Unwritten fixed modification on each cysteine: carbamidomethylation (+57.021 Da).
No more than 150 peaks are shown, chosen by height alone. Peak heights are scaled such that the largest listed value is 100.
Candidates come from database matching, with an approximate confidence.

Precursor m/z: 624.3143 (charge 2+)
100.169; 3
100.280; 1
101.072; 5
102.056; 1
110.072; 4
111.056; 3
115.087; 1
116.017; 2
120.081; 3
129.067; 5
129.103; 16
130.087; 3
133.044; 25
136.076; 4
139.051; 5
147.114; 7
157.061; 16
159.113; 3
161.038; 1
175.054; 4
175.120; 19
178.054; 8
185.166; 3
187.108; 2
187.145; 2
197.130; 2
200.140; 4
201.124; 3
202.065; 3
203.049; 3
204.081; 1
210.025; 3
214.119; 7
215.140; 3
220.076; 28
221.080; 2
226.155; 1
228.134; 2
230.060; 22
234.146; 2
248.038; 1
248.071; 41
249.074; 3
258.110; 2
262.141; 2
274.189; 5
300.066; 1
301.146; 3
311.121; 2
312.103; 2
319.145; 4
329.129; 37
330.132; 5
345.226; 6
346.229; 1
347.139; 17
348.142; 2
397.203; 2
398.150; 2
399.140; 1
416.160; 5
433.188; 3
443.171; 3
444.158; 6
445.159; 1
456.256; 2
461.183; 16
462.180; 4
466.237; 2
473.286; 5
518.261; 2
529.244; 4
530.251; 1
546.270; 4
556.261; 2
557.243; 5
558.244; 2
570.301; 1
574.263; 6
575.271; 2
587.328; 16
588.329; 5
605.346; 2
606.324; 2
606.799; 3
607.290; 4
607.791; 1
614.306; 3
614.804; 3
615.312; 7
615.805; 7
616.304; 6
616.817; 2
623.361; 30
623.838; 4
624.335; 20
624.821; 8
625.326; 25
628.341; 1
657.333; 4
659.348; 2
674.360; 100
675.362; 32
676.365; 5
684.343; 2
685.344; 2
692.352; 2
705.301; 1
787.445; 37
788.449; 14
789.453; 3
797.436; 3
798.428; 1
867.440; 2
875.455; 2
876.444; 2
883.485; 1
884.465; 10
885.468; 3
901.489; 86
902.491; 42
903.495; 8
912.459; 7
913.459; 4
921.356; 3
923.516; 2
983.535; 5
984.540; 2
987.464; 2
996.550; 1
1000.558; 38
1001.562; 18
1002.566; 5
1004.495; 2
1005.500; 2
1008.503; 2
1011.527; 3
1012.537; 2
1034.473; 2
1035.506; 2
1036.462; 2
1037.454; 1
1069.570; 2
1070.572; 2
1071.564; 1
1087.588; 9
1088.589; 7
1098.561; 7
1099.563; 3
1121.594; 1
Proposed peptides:
1. CSVNISNQAVR (99%)
PTMs: only the fixed ones | Monoisotopic mass: 1246.6088 Da | Mass error: +4.2 ppm | Bonds covered: 10 of 10 | Protein: PDZ and LIM domain protein 2 (Pdlim2, Q8R1G6) | Protein positions: 286-296 | Observed mass: 1246.614 Da | Order taken from the database: none
What each peak is: 175.120 is y1; 274.189 is y2; 345.226 is y3; 473.286 is y4; 587.328 is y5; 674.360 is y6; 787.445 is y7; 901.489 is y8; 1000.558 is y9; 1087.588 is y10; 248.071 is b2; 347.139 is b3; 461.183 is b4; 574.263 is b5; 456.256 is y4-NH3; 570.301 is y5-NH3; 657.333 is y6-NH3; 883.485 is y8-H2O; 884.465 is y8-NH3; 983.535 is y9-NH3; 1069.570 is y10-H2O; 1070.572 is y10-NH3; 230.060 is b2-H2O; 329.129 is b3-H2O; 443.171 is b4-H2O; 444.158 is b4-NH3; 556.261 is b5-H2O; 557.243 is b5-NH3; 133.044 is a1; 220.076 is a2; 319.145 is a3; 433.188 is a4; 546.270 is a5; 615.312 is parent-H2O^2; 615.805 is parent-NH3^2; 159.113 is internal-SV-CO; 187.108 is internal-SV; 200.140 is internal-NI-CO; 201.124 is internal-IS; 214.119 is internal-VN; 228.134 is internal-NI; 101.072 is imm Q; 221.080 is a2+i; 249.074 is b2+i; 330.132 is b3-H2O+i; 346.229 is y3+i; 348.142 is b3+i; 445.159 is b4-NH3+i; 558.244 is b5-NH3+i; 588.329 is y5+i; 616.304 is parent-NH3^2+i; 675.362 is y6+i; 676.365 is y6+2i; 788.449 is y7+i; 789.453 is y7+2i; 885.468 is y8-NH3+i; 902.491 is y8+i; 903.495 is y8+2i; 984.540 is y9-NH3+i; 1001.562 is y9+i; 1002.566 is y9+2i; 1088.589 is y10+i

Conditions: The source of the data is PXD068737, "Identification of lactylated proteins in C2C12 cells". The sample comes from Mus musculus. Proteolysis was carried out with trypsin. Spectra from Orbitrap Exploris 480, fragmentation method HCD.